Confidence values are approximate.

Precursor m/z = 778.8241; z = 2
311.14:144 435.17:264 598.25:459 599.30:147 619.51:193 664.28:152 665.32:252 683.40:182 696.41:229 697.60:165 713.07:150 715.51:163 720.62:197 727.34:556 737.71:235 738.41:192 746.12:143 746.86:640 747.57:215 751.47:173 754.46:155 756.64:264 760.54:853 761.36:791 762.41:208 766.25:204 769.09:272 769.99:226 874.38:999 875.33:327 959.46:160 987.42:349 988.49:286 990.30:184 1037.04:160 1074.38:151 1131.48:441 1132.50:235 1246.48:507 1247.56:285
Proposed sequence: M(+15.99)YDGSLFEYMER (confidence 0.99)
Mods: oxidation on M1
Chemical formula: C68H97N15O23S2
Measured neutral mass: 1555.634 Da
Fragment assignments: {"y6+": 874.38, "y5+": 727.34, "y10+": 1246.48, "y4+": 598.25, "y9+": 1131.48, "y7+": 987.42, "y6+ isotope": 875.33, "y10+ isotope": 1247.56, "y3+": 435.17, "b6-H2O+": 665.32, "y9+ isotope": 1132.50, "y11-H2O++": 696.41, "b8+": 959.46, "y8+": 1074.38, "y4+ isotope": 599.30, "b2+": 311.14}

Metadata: Digestion of the proteins employed trypsin. How were the spectra acquired? On LTQ Orbitrap Velos, using CID. Fragment m/z values are accurate only to about 0.5.